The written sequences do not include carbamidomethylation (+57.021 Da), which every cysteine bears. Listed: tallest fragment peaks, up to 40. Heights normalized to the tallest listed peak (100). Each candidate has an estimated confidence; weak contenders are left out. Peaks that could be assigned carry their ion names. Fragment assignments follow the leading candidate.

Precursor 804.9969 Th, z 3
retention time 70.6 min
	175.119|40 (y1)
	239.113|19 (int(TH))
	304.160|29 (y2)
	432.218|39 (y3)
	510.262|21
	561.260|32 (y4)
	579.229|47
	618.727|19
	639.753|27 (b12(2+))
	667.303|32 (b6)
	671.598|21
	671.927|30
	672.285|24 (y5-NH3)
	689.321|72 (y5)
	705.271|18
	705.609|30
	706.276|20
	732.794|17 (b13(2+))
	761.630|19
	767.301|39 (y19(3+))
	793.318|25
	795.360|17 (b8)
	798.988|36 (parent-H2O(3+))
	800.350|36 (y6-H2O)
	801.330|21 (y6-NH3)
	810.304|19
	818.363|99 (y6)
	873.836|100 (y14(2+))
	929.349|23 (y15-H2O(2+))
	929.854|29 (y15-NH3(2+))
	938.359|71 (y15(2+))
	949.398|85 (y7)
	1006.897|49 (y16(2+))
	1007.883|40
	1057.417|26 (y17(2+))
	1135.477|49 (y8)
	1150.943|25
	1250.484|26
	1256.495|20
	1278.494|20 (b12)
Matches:
1) IGETHEGASQMDWMEQEQER, carrying a sodium ion in place of a proton (+21.982 Da) at an undetermined site - fairly confident, 90%
Neutral mass: 2411.969 Da

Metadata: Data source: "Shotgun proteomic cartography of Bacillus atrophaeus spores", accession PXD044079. The sample comes from Bacillus atrophaeus ATCC 9372. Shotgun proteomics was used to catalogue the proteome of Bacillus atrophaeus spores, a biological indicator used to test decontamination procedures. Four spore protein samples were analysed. The sample: strain: ATCC 9372; material: spores; extract: SDS-PAGE single band, trypsin digest. Proteolytic enzyme: trypsin. MS used: Q Exactive HF.